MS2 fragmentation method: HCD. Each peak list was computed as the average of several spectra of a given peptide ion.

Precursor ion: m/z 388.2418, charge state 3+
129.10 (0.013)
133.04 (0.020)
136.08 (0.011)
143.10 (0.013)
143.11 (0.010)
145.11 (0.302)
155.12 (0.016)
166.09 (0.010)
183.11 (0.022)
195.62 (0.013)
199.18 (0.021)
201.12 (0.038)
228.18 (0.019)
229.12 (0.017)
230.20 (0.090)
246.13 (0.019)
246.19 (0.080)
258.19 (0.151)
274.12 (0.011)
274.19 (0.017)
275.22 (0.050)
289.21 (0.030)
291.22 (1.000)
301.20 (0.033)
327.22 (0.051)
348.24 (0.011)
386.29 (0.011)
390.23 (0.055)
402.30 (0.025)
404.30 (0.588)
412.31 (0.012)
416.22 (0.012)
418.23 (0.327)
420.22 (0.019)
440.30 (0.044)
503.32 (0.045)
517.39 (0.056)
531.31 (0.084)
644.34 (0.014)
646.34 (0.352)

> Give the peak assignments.
133.04 imm. C(cam)
145.11 intact tag
201.12 int LD-CO
229.12 int LD
230.20 a1
246.13 int C[Carbamidomethyl]L-CO
258.19 b1
274.12 int C[Carbamidomethyl]L
274.19 y1-NH3
291.22 y1
386.29 y2-H2O
390.23 a2
404.30 y2
418.23 b2
503.32 a3
517.39 y3
531.31 b3
646.34 b4

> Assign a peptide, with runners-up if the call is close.
[iTRAQ4plex]-IC[Carbamidomethyl]LDILK[iTRAQ4plex] (secure, 99%)

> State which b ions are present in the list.
b1, b2, b3 and b4.

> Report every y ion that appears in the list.
y1, y2 and y3.

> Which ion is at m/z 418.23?
The ion b2 gives the peak at m/z 418.23; it corresponds to the first 2 residues (IC), charge 1+.